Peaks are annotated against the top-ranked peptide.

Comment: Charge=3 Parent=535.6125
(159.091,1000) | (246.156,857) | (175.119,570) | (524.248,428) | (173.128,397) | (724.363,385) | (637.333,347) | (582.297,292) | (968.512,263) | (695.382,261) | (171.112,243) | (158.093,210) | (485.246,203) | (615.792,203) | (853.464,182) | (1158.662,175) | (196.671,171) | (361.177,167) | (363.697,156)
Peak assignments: y1-NH3 at 158.093; Imm-W at 159.091; y1 at 175.119; y2 at 246.156; y3 at 361.177; y4 at 524.248; b5 at 582.297; y5 at 637.333; b6 at 695.382; y6 at 724.363
Best match: AQRPELWSLYN(deam)AR [99%]
Modified residues: deamidation on N11 | Elemental formula: C72H109N21O21 | Theoretical neutral mass: 1603.8107 Da | Precursor error: +3.1 ppm | Backbone bonds with an ion: 8 of 12 | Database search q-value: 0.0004 | From protein: Sulfate adenylyltransferase subunit 2 (cysD, Q1LJJ0) | Protein positions: 183-195 | Residues whose order the peaks leave open: A1-E5

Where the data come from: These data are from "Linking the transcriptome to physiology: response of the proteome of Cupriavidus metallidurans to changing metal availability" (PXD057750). This one is from Cupriavidus metallidurans CH34. Experimental condition: medium: Tris-buffered mineral salt medium with sodium gluconate. The proteins had been digested by trypsin. Acquisition: HCD on Orbitrap Exploris 480.